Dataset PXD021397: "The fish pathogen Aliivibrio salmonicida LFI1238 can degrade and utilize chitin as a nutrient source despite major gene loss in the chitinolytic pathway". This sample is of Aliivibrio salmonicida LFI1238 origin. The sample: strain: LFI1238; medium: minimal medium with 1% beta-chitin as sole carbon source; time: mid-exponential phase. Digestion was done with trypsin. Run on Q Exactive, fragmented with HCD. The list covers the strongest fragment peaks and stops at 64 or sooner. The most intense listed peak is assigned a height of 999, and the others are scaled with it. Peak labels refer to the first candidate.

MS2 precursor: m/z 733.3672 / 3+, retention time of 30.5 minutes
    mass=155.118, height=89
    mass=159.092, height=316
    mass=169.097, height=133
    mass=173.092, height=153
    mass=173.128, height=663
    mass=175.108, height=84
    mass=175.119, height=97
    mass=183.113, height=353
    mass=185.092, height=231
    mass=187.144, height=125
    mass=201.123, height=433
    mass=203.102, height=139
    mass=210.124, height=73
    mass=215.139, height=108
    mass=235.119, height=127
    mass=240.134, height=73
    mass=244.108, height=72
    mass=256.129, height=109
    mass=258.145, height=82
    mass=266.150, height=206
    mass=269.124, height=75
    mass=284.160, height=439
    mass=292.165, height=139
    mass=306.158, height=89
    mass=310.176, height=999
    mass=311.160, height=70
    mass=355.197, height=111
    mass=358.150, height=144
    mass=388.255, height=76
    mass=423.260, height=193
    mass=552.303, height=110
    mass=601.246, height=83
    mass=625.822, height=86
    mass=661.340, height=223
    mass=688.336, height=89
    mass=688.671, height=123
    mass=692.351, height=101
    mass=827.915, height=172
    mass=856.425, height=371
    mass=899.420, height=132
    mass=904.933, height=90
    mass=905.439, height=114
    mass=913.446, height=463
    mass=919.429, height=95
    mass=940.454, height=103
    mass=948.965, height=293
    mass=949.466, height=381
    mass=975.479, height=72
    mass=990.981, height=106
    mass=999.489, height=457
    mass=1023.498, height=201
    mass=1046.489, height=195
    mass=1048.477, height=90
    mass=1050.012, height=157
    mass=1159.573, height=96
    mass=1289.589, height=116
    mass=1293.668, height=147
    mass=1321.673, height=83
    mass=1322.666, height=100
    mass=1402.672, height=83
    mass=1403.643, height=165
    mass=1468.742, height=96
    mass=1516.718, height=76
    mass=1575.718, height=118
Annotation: {"y2 +YK": 310.176, "y3 +I": 423.260, "y4 +E": 552.303, "y9": 1023.498, "y11 2+ +AR": 625.822, "y12 +A": 1321.673, "y12 2+": 661.340, "y13 +F": 1468.742, "y14 2+ +W": 827.915, "y15 2+ +G": 856.425, "y16 2+ +N": 913.446, "y17 2+ +A": 948.965, "y18 2+ +T": 999.489, "y19 2+ +T": 1050.012, "b2 +VT": 201.123, "y2-H2O": 292.165, "y16-NH3 2+": 904.933, "y17-NH3 2+": 940.454, "y18-NH3 2+": 990.981, "b2-H2O": 183.113, "b3-H2O": 284.160, "b4-H2O": 355.197, "a2": 173.128, "int(TA)": 173.092, "int(TT-CO)": 175.108, "int(PS)": 185.092, "int(TT)": 203.102, "int(GW)": 244.108, "int(NGW)": 358.150, "int(PSGTEE)": 601.246, "imm. W": 159.092, "y16-NH3 2+ M+1": 905.439, "y17 2+ M+1": 949.466, "y12 M+1": 1322.666}
Call: VTTANGWFAARPSGTEEIYK - very high, 99%
Mods: none | Elemental formula: C99H148N26O31 | Precursor mass error: -0.3 ppm | Bonds covered: 13 of 19 | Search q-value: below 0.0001 | Source protein: Phosphoglucomutase (pgm, B6EHM4) | Residues: 497-516 | Protein's organism: Aliivibrio salmonicida | Observed mass: 2197.080 Da | Residues whose order the peaks leave open: A10-R11, P12-E16, Y19-K20